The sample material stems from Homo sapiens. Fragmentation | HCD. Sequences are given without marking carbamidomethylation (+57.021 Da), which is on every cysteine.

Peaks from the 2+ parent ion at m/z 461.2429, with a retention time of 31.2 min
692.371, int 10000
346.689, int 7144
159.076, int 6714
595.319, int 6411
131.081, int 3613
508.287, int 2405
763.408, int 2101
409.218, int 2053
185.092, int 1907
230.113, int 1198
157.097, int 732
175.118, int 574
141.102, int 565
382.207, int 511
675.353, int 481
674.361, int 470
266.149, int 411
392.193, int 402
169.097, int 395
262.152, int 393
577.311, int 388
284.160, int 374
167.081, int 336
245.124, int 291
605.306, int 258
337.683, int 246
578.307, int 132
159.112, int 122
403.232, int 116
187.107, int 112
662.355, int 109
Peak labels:
175.118 y1
262.152 y2
409.218 y3
508.287 y4
595.319 y5
692.371 y6
346.689 y6²⁺
763.408 y7
382.207 y7²⁺
159.076 b2
230.113 b3
245.124 y2-NH3
392.193 y3-NH3
577.311 y5-H2O
674.361 y6-H2O
337.683 y6-H2O²⁺
131.081 a2
141.102 internal AP-CO
157.097 internal PS-CO
159.112 internal SV-CO
167.081 internal PS-H2O
169.097 internal AP
185.092 internal PS
187.107 internal SV
266.149 internal PSV-H2O
284.160 internal PSV
Plausible peptides: {"SAAPSVFSR": 0.99}
Modifications: none; Calculated monoisotopic mass: 920.4716 Da; Matched intensity: 98%; Bonds covered: 7 of 8; Neutral mass: 920.471 Da; Order not fixed by the main ion series: S1-A2